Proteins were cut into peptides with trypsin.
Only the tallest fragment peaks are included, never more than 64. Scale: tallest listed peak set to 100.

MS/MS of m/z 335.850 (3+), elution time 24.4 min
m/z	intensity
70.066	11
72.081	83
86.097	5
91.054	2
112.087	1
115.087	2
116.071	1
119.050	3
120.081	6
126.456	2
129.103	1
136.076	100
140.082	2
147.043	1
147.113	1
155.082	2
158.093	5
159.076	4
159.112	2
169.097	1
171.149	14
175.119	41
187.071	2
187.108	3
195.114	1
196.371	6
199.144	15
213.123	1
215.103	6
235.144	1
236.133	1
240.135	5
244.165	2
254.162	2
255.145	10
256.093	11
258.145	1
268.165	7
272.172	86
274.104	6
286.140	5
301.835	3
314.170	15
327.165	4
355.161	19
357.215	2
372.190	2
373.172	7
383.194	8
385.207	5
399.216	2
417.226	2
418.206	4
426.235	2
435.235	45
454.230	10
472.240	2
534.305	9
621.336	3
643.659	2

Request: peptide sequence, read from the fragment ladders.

Taking the precursor at m/z 335.850 with its charge of 3+, we get a neutral mass of 1004.528 Da.

y series, reading in from the C-terminus, initial value water plus a proton (19.018):
y1 175.119: +156.101 = R
y2 272.172: +97.053 = P
y3 435.235: +163.063 = Y
y4 534.305: +99.070 = V
y5 621.336: +87.031 = S
From: last y ion; to: whole peptide (MH+); difference: 384.20 = a gap, not read here

In the b series, reading runs from the N-terminus and begins at a proton (1.007):
b2 199.144: +198.137 = perhaps V + V
b3 314.170: +115.026 = D
b4 385.207: +71.037 = A
b5 472.240: +87.033 = S

Putting the steps together: [198.137]DASVYPR. This is not a full sequence.

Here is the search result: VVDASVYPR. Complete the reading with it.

198.137: VV, 198.137 by calculation
Its calculated mass is 1004.529 Da, and the precursor gives 1004.528.

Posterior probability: 99%
Assigned peaks:
mz,ion
70.066,imm(P)
72.081,imm(V)
112.087,imm(R-NH3)
136.076,imm(Y)
158.093,y1-NH3
159.076,int AS
159.112,int SV-CO
169.097,int SV-H2O
171.149,a2
175.119,y1
187.071,int DA
187.108,int SV
199.144,b2
215.103,int VD
240.135,int ASV-H2O
254.162,y2-H2O
255.145,y2-NH3
256.093,int DAS-H2O
258.145,int ASV
272.172,y2
274.104,int DAS
286.140,int VDA
314.170,b3
357.215,a4
373.172,int VDAS
385.207,b4
417.226,y3-H2O
418.206,y3-NH3
435.235,y3
454.230,b5-H2O
472.240,b5
534.305,y4
621.336,y5